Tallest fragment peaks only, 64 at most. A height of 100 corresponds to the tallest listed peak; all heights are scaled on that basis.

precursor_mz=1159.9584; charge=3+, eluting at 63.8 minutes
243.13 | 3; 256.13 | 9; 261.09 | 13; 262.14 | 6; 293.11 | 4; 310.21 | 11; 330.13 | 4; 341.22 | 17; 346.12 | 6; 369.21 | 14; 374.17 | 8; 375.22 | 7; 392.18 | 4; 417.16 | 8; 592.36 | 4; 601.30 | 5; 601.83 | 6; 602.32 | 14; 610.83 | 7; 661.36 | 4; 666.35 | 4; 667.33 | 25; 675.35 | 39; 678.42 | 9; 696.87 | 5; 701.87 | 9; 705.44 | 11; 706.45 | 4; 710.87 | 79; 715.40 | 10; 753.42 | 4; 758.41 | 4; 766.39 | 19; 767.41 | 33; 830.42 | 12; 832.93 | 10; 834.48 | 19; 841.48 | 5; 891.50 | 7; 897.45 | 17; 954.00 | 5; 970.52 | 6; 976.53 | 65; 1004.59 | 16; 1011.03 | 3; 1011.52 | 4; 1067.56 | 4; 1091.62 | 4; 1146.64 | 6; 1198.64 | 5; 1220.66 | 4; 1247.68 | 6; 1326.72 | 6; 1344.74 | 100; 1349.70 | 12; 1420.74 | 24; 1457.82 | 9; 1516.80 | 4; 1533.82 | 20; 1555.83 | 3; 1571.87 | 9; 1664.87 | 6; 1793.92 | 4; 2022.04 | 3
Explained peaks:
262.14 → y2
375.22 → y3
667.33 → y5
766.39 → y6
976.53 → y8
1146.64 → y10
1247.68 → y11
1344.74 → y12
1457.82 → y13
1571.87 → y14
592.36 → b5
705.44 → b6
834.48 → b7
891.50 → b8
1004.59 → b9
1091.62 → b10
1220.66 → b11
610.83 → b11++
1349.70 → b12
675.35 → b12++
1420.74 → b13
710.87 → b13++
1533.82 → b14
767.41 → b14++
1664.87 → b15
832.93 → b15++
1793.92 → b16
897.45 → b16++
954.00 → b17++
1011.03 → b18++
1067.56 → b19++
1326.72 → y12-H2O
601.83 → b11-H2O++
602.32 → b11-NH3++
666.35 → b12-H2O++
701.87 → b13-H2O++
1516.80 → b14-NH3
758.41 → b14-H2O++
243.13 → int LE
256.13 → int PTG
261.09 → int ME
293.11 → int YE
310.21 → int PIV
330.13 → int EEA
341.22 → int LNL
346.12 → int SEE
369.21 → int LPTG
374.17 → int IME
392.18 → int VYE
417.16 → int SEEA
715.40 → int PIVYEL
1011.52 → b18++ isotope
Peptide call: GIVK[Carbamidomethyl]HLEGLSEEAIMELNLPTGIPIVYELDK - 0.35; GIVKH[Carbamidomethyl]LEGLSEEAIMELNLPTGIPIVYELDK - 0.25; [Carbamidomethyl]-GIVKHLEGLSEEAIMELNLPTGIPIVYELDK - 0.10; anything else - 0.30
Localization is not certain.
Neutral mass: 3476.853 Da

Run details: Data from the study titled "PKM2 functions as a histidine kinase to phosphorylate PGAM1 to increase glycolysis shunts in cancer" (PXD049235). The sample derives from Homo sapiens. Enzyme used for proteolysis: trypsin. Acquired on Q Exactive HF with HCD.